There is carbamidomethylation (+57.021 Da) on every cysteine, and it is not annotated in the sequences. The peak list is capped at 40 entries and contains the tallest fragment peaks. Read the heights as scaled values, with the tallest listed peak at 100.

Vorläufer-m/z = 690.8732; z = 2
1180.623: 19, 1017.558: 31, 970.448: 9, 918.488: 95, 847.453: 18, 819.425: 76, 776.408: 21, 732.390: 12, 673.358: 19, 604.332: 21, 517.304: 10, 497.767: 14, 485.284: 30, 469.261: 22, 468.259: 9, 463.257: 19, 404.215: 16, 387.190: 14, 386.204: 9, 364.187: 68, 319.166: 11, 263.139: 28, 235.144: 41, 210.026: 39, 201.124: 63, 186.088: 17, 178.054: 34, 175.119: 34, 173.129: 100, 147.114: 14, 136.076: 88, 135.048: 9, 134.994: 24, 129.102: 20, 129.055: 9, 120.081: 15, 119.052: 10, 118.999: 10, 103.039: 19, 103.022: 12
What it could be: {"SIYVVSQSLQEK": "99%"}
Mods: none; Molecular formula: C61H101N15O21; Monoisotopic mass: 1379.7296 Da; Precursor error: +1.6 ppm; Intensity explained: 66%; Bonds covered: 9 of 11; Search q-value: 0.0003; Protein match: Vacuolar protein sorting-associated protein 17 (VPS17, P32913); Measured neutral mass: 1379.732 Da; Order taken from the database: S1-I2, Q10-E11
Peaks accounted for:
129.102 y1-H2O
136.076 immonium Y
147.114 y1
173.129 a2
201.124 b2
235.144 int(YV-CO)
263.139 int(YV)
364.187 b3
386.204 y3-H2O
387.190 y3-NH3
404.215 y3
463.257 b4
517.304 y4
604.332 y5
732.390 y6
819.425 y7
918.488 y8
1017.558 y9
1180.623 y10

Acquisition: Species listed for the study: Chlamydomonas reinhardtii and Saccharomyces cerevisiae. Experimental condition: material: cell lysate; medium: full medium with 2% glucose; extract: GFP-Trap co-immunoprecipitation, on-bead tryptic digest. Peptides were produced with trypsin as the protease. Note that the instrument was Q Exactive HF. Fragment peaks have been charge-reduced to 1+ wherever their charge could be determined.